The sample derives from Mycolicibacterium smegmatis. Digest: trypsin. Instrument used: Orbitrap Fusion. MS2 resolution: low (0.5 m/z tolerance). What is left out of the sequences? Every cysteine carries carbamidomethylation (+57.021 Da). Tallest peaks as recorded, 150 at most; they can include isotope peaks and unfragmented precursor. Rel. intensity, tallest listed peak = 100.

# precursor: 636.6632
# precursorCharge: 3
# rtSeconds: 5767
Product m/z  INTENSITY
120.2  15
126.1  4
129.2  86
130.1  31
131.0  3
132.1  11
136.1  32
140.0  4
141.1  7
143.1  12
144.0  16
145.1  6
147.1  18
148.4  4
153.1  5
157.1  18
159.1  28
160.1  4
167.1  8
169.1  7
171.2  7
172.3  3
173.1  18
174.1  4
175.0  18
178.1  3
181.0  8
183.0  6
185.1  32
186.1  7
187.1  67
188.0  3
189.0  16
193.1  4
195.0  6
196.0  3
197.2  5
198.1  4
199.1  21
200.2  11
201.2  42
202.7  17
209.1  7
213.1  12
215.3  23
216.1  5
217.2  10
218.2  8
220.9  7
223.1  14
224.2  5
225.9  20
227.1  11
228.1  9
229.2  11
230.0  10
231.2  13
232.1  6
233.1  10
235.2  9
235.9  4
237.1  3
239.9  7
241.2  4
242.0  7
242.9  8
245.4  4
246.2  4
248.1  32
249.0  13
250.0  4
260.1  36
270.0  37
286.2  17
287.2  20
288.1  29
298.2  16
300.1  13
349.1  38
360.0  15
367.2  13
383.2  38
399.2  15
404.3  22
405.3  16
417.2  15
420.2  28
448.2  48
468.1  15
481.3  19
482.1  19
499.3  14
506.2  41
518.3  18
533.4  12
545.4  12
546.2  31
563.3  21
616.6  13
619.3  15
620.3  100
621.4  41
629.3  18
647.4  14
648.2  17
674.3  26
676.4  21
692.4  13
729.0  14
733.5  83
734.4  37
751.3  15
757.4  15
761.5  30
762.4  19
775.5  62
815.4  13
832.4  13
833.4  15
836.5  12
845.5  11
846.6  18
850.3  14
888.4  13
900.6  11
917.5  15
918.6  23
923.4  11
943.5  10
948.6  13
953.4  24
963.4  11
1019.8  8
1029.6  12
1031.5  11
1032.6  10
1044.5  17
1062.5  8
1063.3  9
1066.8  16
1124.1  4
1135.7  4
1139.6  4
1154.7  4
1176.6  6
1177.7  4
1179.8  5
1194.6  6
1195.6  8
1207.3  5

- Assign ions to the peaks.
  y1 +K 147.1 | y2 +T 248.1 | y3 +T 349.1 | y4 +V 448.2 | y5 +D 563.3 | y6 +G 620.3 | y7 +L 733.5 | b2 +TW 288.1 | b7 832.4 | b8++ +E 481.3 | b9 +T 1062.5 | y1-H2O 129.2 | b2-H2O 270.0 | b3-NH3 399.2 | a2 260.1 | F immonium 120.2 | W immonium 159.1 | y6 isotope 621.4 | y7 isotope 734.4

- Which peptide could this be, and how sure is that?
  {"TWKPGDFETLLGDVTTK": "firm"}

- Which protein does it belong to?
  Beta-lactamase-like protein (MSMEI_3721, I7FFF0), residues 235 to 251; the same sequence is also encoded elsewhere (other genes: 1).

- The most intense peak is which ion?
  At m/z 620.3: y6, corresponding to the last 6 residues (GDVTTK), charge 1+.